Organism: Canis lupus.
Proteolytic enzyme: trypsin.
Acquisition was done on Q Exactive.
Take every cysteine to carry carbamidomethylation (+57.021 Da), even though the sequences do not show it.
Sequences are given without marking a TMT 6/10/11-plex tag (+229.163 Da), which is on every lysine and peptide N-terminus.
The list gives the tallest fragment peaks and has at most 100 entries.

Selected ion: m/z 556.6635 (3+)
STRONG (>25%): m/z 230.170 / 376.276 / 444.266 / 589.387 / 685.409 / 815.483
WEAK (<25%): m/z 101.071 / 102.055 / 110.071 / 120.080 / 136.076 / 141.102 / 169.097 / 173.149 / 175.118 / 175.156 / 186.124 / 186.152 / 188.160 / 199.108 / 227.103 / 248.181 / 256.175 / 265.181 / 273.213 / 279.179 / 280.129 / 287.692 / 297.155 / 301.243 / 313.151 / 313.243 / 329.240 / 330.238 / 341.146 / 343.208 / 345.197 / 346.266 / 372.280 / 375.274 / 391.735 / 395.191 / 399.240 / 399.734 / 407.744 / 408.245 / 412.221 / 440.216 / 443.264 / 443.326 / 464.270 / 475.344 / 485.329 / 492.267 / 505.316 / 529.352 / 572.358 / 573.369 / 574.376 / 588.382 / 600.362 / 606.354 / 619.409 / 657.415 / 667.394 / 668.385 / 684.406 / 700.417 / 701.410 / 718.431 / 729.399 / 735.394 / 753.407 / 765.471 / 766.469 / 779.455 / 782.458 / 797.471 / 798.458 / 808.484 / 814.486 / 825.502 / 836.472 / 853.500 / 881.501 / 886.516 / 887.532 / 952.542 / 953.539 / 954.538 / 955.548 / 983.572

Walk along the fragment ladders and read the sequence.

The 3+ precursor ion, m/z 556.6635, has neutral mass 1666.969 Da.

y ladder from the C-terminus, baseline water + proton = 19.018:
y1 376.276: +357.258 = K(+229.16)
y2 475.344: +99.068 = V
y3 589.387: +114.043 = N
y4 718.431: +129.044 = E
y5 815.483: +97.052 = P
y6 886.516: +71.033 = A
y7 983.572: +97.056 = P
MH+ exceeds the last y ion by 684.40, corresponding to a gap that this step does not resolve

b ions in order from the N-terminus, measured from a proton (1.007):
b1 329.240: +328.233 = V with the terminal +229.16
b2 444.266: +115.026 = D
b4 685.409: +241.143 = a gap (could be L/I + Q, in either order)
b5 782.458: +97.049 = P
b6 853.500: +71.042 = A

From these steps alone: VD<241.143>PAPENVK.

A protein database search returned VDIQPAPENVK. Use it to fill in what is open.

IQ accounts for the 241.143 gap (calc. 241.143).
Calculated mass 1666.966 Da; observed 1666.969 Da.

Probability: 99%
Peak annotations: b4 at 685.41 | b2 at 444.27 | y5 at 815.48 | y1 at 376.28 | cleaved tag at 230.17 | y3 at 589.39 | Imm-Q at 101.07 | internal-PE at 227.10 | internal-PE-CO at 199.11 | internal-PA-CO at 141.10 | y5²⁺ at 408.25 | y2 at 475.34 | y4 at 718.43 | b6 at 853.50 | internal-PEN at 341.15 | a4 at 657.42 | b1 at 329.24 | internal-PA at 169.10 | b5 at 782.46 | a3 at 529.35 | a6 at 825.50 | y5-NH3²⁺ at 399.73 | y4-H2O at 700.42 | a1 at 301.24 | y5-NH3 at 798.46 | y3-NH3 at 572.36 | internal-PENV at 440.22 | y4-NH3 at 701.41 | y5-H2O²⁺ at 399.24 | b4-NH3 at 668.39 | y7 at 983.57 | y6 at 886.52 | b6-NH3 at 836.47 | y5-H2O at 797.47 | Imm-E at 102.06 | internal-QPA at 297.16 | b4-H2O at 667.39 | internal-PAPE at 395.19